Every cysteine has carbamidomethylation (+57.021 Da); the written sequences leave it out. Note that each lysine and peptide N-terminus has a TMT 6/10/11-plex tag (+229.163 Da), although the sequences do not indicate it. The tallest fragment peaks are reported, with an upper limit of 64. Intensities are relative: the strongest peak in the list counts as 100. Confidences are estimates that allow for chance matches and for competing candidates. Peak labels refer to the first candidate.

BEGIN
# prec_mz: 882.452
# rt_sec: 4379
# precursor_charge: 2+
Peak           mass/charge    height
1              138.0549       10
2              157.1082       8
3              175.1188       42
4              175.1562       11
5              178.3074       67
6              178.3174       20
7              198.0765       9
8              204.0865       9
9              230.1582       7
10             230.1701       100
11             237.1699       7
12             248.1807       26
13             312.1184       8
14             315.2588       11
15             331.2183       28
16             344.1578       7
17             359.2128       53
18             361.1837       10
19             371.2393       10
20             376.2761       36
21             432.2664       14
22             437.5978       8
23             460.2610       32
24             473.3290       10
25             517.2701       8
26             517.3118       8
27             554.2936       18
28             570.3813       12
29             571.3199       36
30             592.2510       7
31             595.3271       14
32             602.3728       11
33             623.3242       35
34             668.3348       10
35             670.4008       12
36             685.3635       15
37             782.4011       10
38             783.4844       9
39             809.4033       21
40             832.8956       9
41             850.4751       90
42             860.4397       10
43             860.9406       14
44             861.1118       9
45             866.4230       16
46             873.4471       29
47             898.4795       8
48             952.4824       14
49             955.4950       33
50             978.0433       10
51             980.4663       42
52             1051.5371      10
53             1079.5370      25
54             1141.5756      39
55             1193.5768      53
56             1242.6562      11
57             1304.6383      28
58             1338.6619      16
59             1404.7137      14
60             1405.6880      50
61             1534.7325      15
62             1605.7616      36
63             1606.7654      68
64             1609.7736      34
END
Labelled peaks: 157.1082 [y1-H2O]; 175.1188 [y1]; 230.1701 [tag ion]; 331.2183 [a1]; 344.1578 [y3-NH3]; 359.2128 [b1]; 361.1837 [y3]; 432.2664 [a2]; 460.2610 [b2]; 554.2936 [y5-NH3]; 571.3199 [y5]; 595.3271 [a3]; 623.3242 [b3]; 668.3348 [y6-NH3]; 685.3635 [y6]; 809.4033 [b4]; 866.4230 [b5]; 873.4471 [precursor-H2O 2+]; 898.4795 [y8]; 955.4950 [y9]; 980.4663 [b6]; 1051.5371 [a7]; 1079.5370 [b7]; 1141.5756 [y10]; 1193.5768 [b8]; 1304.6383 [y11]; 1405.6880 [y12]
Top candidate: ETYWGNVNPIGER
Match confidence: confident
Modifications: only the fixed ones
Share of listed intensity explained: 53%
Bonds covered: 10 of 12
Order not shown by the fragments: P9-I10, G11-E12

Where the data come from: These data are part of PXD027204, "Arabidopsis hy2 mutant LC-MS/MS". Sample organism: Arabidopsis thaliana. Sample conditions: strain: Col-4; material: seedlings; genotype: wild type; medium: half-strength Murashige and Skoog, 1% sucrose, agar; fraction: 5. Proteins were proteolysed with trypsin. Fragmentation by HCD; spectra measured on Orbitrap Fusion Lumos.